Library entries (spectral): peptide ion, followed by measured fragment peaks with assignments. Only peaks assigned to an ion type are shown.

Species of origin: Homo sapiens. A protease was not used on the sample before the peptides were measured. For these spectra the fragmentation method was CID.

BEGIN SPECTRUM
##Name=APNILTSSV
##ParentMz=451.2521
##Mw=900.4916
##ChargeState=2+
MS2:
(292.150,186) [y3+],
(393.198,901) [y4+],
(396.224,190) [b4+],
(506.282,373) [y5+],
(509.307,999) [b5+],
(610.356,271) [b6+],
(784.418,165) [b8+]
END SPECTRUM
Posterior probability: 95%